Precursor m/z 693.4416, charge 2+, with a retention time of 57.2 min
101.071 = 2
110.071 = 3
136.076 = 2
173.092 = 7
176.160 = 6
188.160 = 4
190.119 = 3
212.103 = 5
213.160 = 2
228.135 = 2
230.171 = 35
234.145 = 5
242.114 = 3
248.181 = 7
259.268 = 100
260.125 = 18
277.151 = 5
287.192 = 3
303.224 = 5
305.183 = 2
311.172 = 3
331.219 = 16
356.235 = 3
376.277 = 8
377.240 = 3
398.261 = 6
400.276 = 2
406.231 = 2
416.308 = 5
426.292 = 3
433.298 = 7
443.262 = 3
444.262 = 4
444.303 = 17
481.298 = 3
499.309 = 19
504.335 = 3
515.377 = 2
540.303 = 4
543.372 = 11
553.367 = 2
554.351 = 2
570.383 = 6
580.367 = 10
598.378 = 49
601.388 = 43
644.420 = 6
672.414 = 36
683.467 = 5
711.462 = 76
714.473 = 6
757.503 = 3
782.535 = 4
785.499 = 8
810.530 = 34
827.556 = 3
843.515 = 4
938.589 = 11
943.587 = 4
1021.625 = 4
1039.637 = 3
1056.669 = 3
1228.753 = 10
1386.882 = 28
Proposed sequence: [+229.1629]-TIVEIPAGK[+229.1629] (0.99)
Chemical formula: C58[13C]8H114N12[15N]2O17
Theoretical neutral mass: 1384.8695 Da
Precursor error: -0.6 ppm
Matched intensity: 31%
From protein: ADP-ribose pyrophosphatase (nudF, P54570)
Ions assigned:
101.071 = 2 "unknown"
110.071 = 3 "unknown"
136.076 = 2 "unknown"
173.092 = 7 "unknown"
176.160 = 6 "unknown"
188.160 = 4 "unknown"
190.119 = 3 "unknown"
212.103 = 5 "unknown"
213.160 = 2 "unknown"
228.135 = 2 "unknown"
230.171 = 35 "intact tag"
234.145 = 5 "unknown"
242.114 = 3 "unknown"
248.181 = 7 "unknown"
259.268 = 100 "unknown"
260.125 = 18 "unknown"
277.151 = 5 "unknown"
287.192 = 3 "unknown"
303.224 = 5 "a1+"
305.183 = 2 "unknown"
311.172 = 3 "unknown"
331.219 = 16 "b1+"
356.235 = 3 "unknown"
376.277 = 8 "y1+"
377.240 = 3 "unknown"
398.261 = 6 "unknown"
400.276 = 2 "unknown"
406.231 = 2 "unknown"
416.308 = 5 "a2+"
426.292 = 3 "b2-H2O+"
433.298 = 7 "y2+"
443.262 = 3 "unknown"
444.262 = 4 "unknown"
444.303 = 17 "b2+"
481.298 = 3 "unknown"
499.309 = 19 "unknown"
504.335 = 3 "y3+"
515.377 = 2 "a3+"
540.303 = 4 "unknown"
543.372 = 11 "b3+"
553.367 = 2 "unknown"
554.351 = 2 "unknown"
570.383 = 6 "unknown"
580.367 = 10 "unknown"
598.378 = 49 "unknown"
601.388 = 43 "y4+"
644.420 = 6 "a4+"
672.414 = 36 "b4+"
683.467 = 5 "unknown"
711.462 = 76 "unknown"
714.473 = 6 "y5+"
757.503 = 3 "a5+"
782.535 = 4 "unknown"
785.499 = 8 "b5+"
810.530 = 34 "unknown"
827.556 = 3 "unknown"
843.515 = 4 "y6+"
938.589 = 11 "unknown"
943.587 = 4 "unknown"
1021.625 = 4 "unknown"
1039.637 = 3 "unknown"
1056.669 = 3 "unknown"
1228.753 = 10 "unknown"
1386.882 = 28 "unknown"

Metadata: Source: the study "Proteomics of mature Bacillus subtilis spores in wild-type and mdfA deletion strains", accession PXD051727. Organism: Bacillus subtilis PY79. The sample: strain: PY79; material: mature spores; extract: high pH reversed-phase peptide fraction; fraction: 5. Digestion enzyme: trypsin. These spectra were measured on Orbitrap Fusion.